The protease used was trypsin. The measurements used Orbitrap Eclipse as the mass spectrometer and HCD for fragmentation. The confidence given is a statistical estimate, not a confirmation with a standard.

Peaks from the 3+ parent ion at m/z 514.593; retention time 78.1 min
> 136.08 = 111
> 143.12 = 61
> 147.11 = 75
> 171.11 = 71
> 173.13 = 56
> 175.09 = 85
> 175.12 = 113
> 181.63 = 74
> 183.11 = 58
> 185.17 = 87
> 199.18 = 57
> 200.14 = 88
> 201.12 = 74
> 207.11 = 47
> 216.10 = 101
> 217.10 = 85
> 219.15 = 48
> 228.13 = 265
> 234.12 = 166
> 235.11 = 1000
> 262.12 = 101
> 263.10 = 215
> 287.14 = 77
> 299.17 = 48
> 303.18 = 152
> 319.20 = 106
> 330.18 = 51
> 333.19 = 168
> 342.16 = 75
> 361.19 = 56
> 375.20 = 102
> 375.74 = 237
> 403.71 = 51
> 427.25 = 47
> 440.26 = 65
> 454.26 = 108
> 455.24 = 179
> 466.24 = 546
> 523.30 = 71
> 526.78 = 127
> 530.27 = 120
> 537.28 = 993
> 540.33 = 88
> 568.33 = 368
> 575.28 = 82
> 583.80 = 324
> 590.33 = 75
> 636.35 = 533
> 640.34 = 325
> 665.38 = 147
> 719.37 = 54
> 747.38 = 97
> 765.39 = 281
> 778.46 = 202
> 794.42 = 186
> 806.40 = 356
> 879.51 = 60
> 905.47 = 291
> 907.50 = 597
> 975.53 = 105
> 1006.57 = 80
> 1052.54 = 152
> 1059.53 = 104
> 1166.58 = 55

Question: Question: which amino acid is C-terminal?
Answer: Lysine, written K.

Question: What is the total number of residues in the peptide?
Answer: The peptide has 12 residues.

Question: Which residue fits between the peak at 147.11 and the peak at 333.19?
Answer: Gap of 186.08 observed, consistent with residue mass 186.08 for tryptophan (W).

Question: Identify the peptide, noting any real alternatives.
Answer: DFINFVSEKEWK
Reliability: 0.99
Other candidates: none close

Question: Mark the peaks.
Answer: 235.11 -> a(2), 806.40 -> y(6), 640.34 -> y(10) 2+, 583.80 -> y(9) 2+, 905.47 -> y(7), 263.10 -> b(2), 333.19 -> y(2), 1052.54 -> y(8), 526.78 -> y(8) 2+, 375.20 -> internal FIN, 575.28 -> y(9)-NH3 2+, 147.11 -> y(1), 590.33 -> y(4), 361.19 -> internal NFV, 1166.58 -> y(9), 719.37 -> y(5), 403.71 -> y(6) 2+
Apparently also in the isolation window: LGFHLPLEVAYQR [z=3] - 171.11 -> b(2), 175.12 -> y(1), 303.18 -> y(2), 455.24 -> b(4), 466.24 -> y(3), 537.28 -> y(4), 568.33 -> b(5), 636.35 -> y(5), 665.38 -> b(6), 765.39 -> y(6), 778.46 -> b(7), 907.50 -> b(8), 975.53 -> y(8), 1006.57 -> b(9)